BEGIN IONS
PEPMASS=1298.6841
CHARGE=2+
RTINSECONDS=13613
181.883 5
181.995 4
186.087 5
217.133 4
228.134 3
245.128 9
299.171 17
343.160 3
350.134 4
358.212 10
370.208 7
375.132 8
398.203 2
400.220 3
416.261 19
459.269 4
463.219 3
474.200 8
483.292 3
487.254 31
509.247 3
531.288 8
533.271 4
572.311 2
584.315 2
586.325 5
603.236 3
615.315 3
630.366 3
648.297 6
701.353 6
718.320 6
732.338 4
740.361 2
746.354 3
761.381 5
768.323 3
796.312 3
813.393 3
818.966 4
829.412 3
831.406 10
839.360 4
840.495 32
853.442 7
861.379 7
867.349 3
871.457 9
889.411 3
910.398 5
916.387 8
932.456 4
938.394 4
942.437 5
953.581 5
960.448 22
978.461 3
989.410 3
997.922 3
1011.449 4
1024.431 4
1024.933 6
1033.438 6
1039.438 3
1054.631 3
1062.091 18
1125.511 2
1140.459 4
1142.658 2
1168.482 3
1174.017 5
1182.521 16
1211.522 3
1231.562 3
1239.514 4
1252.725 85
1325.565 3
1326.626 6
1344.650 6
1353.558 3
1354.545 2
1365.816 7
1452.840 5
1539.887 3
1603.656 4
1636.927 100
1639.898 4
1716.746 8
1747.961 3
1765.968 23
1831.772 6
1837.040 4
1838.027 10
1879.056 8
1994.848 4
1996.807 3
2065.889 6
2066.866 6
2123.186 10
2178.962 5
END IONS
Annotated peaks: 416.261 [y4] | 531.288 [y5 +D] | 840.495 [y8 +PLV] | 953.581 [y9 +L] | 1054.631 [y10 +T] | 1252.725 [y12 +PT] | 1365.816 [y13 +I] | 1452.840 [y14 +S] | 1539.887 [y15 +S] | 1636.927 [y16 +P] | 818.966 [y16(2+)] | 1765.968 [y17 +E] | 1879.056 [y18 +L] | 2123.186 [y20 +PF] | 1062.091 [y20(2+)] | 474.200 [b5] | 718.320 [b7 +PF] | 831.406 [b8 +L] | 960.448 [b9 +E] | 1231.562 [b12 +PSS] | 1344.650 [b13 +I] | 1747.961 [y17-18] | 813.393 [b8-18] | 942.437 [b9-18] | 932.456 [a9] | 217.133 [int. PF-28] | 245.128 [int. PF] | 358.212 [int. PFL] | 375.132 [int. DMGA] | 487.254 [int. PFLE]
Likeliest peptide: VDMGAPFLEPSSIPTTLPLVDGLAR
ID confidence: confident, 99%
Modified residues: none | Mass error: -3.1 ppm | Matched intensity: 59% | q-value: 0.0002 | Neutral mass: 2595.354 Da | Residues whose order the peaks leave open: V1-A5, P6-F7, P14-T15, P18-V20, G22-R25

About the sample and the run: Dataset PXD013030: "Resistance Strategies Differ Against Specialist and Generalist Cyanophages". Conditions of this sample: organism: Synechococcus; treatment: cyanophage infection. Digestion protease: trypsin. Spectra were acquired by HCD fragmentation; the instrument was Q Exactive.